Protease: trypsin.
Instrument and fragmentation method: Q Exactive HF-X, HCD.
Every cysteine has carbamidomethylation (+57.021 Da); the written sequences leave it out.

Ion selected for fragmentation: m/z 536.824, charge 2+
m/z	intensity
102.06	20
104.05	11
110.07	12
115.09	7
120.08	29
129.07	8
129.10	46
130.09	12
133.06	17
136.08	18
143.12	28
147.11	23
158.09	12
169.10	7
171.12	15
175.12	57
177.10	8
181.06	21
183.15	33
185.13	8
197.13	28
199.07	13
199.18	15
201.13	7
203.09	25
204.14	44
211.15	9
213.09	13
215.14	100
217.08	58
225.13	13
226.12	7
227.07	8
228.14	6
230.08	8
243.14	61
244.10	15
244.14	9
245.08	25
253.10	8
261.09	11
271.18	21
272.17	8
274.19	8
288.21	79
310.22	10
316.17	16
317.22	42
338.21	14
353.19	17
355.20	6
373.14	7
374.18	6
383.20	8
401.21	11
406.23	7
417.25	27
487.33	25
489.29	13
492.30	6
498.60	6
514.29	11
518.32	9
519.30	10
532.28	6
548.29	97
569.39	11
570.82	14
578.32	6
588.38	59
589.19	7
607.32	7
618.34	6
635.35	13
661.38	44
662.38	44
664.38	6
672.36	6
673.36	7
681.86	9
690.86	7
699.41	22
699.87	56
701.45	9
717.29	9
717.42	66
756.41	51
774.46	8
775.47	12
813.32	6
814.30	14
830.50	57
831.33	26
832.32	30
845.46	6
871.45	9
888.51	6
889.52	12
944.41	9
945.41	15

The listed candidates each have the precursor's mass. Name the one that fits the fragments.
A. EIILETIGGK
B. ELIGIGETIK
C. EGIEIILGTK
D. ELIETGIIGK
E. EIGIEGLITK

D

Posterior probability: 99%
Annotated peaks:
- 102.06: a1
- 129.10: y1-H2O
- 130.09: y1-NH3
- 147.11: y1
- 204.14: y2
- 215.14: a2
- 225.13: b2-H2O
- 243.14: b2
- 272.17: internal TGI
- 317.22: y3
- 338.21: b3-H2O
- 401.21: internal IETG
- 487.33: y5
- 588.38: y6
- 699.41: y7-H2O
- 717.42: y7
- 830.50: y8
Probable second peptide in the scan: DENDDKNIIMEIR (3+), giving y1 175.12, b2 245.08, y2 288.21, y3 417.25, y4 548.29, b5 589.19, y5 661.38, y6 774.46, b7 831.33, y7 888.51, b8 944.41